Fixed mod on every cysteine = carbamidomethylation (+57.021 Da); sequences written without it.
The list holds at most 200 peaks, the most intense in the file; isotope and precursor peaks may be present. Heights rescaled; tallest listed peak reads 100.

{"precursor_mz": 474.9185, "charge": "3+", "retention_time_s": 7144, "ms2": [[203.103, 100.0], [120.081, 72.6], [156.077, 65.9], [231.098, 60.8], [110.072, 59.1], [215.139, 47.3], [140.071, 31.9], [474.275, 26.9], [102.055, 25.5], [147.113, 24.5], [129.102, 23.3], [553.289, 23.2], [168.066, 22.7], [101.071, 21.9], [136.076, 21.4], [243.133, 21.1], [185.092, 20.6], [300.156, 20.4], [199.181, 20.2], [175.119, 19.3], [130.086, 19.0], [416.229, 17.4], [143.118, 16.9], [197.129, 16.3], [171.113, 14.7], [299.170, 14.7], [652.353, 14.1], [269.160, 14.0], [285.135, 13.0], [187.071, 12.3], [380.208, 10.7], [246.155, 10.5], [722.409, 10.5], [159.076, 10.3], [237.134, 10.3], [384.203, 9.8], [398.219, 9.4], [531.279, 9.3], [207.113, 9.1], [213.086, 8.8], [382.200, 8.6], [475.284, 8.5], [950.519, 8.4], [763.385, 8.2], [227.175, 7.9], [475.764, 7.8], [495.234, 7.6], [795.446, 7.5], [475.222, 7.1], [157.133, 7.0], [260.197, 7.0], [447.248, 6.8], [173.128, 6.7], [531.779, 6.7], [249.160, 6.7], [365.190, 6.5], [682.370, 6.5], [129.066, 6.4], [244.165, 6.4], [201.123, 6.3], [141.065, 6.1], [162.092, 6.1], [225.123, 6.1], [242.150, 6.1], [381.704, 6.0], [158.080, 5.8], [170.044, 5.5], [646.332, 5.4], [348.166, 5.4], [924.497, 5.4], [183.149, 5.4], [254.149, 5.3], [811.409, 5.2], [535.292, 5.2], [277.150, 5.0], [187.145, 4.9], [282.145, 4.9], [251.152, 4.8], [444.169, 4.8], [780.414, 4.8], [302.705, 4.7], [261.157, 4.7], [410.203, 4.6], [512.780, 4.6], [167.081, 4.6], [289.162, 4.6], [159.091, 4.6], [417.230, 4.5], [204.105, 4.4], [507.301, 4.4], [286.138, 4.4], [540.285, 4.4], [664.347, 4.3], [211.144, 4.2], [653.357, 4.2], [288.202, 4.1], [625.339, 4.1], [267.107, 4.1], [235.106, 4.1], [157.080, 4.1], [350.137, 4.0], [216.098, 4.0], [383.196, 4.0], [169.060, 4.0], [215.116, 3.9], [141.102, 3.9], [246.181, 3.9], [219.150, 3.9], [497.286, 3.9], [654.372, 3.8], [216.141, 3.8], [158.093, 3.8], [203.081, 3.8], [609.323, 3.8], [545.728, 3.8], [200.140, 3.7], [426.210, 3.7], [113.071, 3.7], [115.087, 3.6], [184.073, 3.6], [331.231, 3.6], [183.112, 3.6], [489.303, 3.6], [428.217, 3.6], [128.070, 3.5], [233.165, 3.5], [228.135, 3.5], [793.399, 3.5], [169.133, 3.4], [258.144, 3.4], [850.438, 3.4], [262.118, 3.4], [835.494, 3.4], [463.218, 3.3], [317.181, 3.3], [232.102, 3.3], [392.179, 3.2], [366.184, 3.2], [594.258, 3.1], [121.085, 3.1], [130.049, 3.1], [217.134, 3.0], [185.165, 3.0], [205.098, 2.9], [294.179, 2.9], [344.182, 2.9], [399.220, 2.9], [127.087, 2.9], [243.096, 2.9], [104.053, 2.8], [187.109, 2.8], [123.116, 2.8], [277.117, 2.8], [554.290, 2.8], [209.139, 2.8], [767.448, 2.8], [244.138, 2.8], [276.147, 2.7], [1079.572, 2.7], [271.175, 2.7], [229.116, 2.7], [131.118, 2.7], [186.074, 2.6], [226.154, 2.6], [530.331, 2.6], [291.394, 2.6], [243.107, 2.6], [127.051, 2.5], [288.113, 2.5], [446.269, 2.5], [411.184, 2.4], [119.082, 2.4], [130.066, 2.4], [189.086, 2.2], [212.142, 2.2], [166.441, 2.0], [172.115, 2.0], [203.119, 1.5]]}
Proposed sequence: TEIEGLQVHFLH, 99%
Theoretical neutral mass: 1421.7303 Da | Precursor error: +2.4 ppm | Share of listed intensity explained: 42% | Cleavages seen: 10 of 11 | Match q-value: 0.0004 | Protein match: Epoxide hydrolase (CELE_W01A11.1, Q23068) | Residues: 121-132 | Taxon: Caenorhabditis elegans | Specificity: one end was not made by the enzyme | Residues whose order the peaks leave open: T1-E2
Peaks accounted for: immonium Q 101.071, immonium E 102.055, immonium H 110.072, immonium F 120.081, immonium F iso1 121.085, y1 156.077, y1 iso1 157.080, a2 203.103, a2 iso1 204.105, b2-18 213.086, b2 231.098, b2 iso1 232.102, y2-18 251.152, y2 269.160, y4(2+) 277.150, int IEG-18 282.145, int GLQ 299.170, int IEG 300.156, b3 344.182, int QVH 365.190, y6-17(2+) 382.200, int VHF 384.203, y3-18 398.219, y3-18 iso1 399.220, y3 416.229, y3 iso1 417.230, int EGLQ 428.217, y7(2+) 447.248, int VHFL 497.286, y9-18(2+) 531.279, y9-18(2+) iso1 531.779, y9(2+) 540.285, y4 553.289, y4 iso1 554.290, y5 652.353, y5 iso1 653.357, y6-17 763.385, y6 780.414, y8 950.519, y9 1079.572

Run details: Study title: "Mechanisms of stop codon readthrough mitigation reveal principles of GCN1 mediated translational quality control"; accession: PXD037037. Species listed for the study: Caenorhabditis elegans and Homo sapiens. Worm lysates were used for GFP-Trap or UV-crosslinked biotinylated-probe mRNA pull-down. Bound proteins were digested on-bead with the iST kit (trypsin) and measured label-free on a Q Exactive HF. The proteins were cleaved with trypsin. Measured on Q Exactive HF (HCD).